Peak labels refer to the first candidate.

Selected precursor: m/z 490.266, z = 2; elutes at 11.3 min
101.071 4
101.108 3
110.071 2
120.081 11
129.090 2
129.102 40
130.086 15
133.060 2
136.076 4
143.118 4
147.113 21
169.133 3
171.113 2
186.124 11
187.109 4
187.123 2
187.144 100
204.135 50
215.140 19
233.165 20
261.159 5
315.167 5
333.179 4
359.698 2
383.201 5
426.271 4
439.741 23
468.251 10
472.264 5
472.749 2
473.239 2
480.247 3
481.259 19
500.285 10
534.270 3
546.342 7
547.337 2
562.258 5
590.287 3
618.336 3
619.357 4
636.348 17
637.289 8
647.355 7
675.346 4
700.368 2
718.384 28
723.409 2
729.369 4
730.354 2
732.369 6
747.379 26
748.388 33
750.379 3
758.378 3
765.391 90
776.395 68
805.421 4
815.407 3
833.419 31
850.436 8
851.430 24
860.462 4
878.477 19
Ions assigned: 187.144 a2 | 765.391 y6 | 776.395 b6 | 204.135 y2 | 129.102 y1-H2O | 833.419 b7 | 747.379 y6-H2O | 439.741 y7++ | 147.113 y1 | 481.259 p-H2O++ | 878.477 y7 | 215.140 b2 | 636.348 y5 | 130.086 y1-NH3 | 186.124 y2-H2O | 120.081 imm. F | 500.285 b4 | 647.355 b5 | 383.201 y6++ | 315.167 y3-H2O | 805.421 a7 | 187.109 y2-NH3 | 333.179 y3 | 860.462 y7-H2O | 619.357 a5 | 480.247 y4 | 618.336 y5-H2O | 815.407 b7-H2O | 101.108 imm. K
Best match: TLERFEGK (confident, 99%)
Formula: C43H70N12O14 | Explained intensity: 73% | Bond coverage: 7 of 7 | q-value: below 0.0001 | Residues whose order the peaks leave open: none

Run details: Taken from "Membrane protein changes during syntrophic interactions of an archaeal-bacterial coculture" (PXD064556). Organisms in this study: Nitratidesulfovibrio vulgaris str. Hildenborough and Methanococcus maripaludis S2. Sample details: treatment: monoculture; material: whole cells; medium: CCMA medium, anaerobic, 37 °C; time: stationary phase. The proteins had been digested by trypsin. How were the spectra acquired? On Orbitrap Exploris 480, using HCD.